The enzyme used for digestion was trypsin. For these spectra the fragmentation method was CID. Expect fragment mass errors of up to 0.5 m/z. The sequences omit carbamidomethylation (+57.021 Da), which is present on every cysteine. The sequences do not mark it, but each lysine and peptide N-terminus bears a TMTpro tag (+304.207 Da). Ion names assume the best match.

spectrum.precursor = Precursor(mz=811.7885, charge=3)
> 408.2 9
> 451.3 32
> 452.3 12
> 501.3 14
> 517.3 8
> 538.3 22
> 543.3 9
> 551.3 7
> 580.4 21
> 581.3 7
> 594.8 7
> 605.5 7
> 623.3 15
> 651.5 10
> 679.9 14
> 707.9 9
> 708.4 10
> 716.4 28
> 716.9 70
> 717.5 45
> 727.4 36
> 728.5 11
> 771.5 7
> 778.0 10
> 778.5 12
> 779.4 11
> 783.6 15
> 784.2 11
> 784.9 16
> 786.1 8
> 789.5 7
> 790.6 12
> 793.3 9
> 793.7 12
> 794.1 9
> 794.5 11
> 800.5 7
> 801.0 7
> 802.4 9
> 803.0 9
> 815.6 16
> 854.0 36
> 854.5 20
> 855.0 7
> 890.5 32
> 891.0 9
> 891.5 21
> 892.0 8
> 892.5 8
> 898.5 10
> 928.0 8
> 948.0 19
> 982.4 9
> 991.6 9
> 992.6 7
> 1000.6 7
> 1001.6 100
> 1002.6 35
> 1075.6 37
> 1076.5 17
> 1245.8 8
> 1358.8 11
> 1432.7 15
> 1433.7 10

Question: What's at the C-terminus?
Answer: K, that is, lysine.

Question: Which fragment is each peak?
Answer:
- 451.3: y1+
- 580.4: y2+
- 727.4: y3+
- 890.5: y4+
- 1075.6: y6+
- 538.3: y6++
- 594.8: y7++
- 1432.7: y9+
- 716.9: y9++
- 517.3: b2+
- 716.4: b4+
- 815.6: b5+
- 1001.6: b6+
- 1245.8: b8+
- 623.3: b8++
- 1358.8: b9+
- 679.9: b9++
- 854.0: b12++
- 928.0: b13++
- 1000.6: y5-H2O+
- 801.0: y10-H2O++
- 452.3: y1+ isotope
- 581.3: y2+ isotope
- 728.5: y3+ isotope
- 1002.6: b6+ isotope
- 1076.5: y6+ isotope
- 1433.7: y9+ isotope

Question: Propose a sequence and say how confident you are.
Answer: IVAQVWPFLGQYM(+15.99)EK
Reliability: near certain, 99%
Runners-up: none

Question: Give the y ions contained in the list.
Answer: y1, y2, y3, y4, y6, y7 and y9.

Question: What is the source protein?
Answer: Extended synaptotagmin-1 (ESYT1, Q9BSJ8), residues 145 to 159.

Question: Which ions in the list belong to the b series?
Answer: b2, b4, b5, b6, b8, b9, b12 and b13.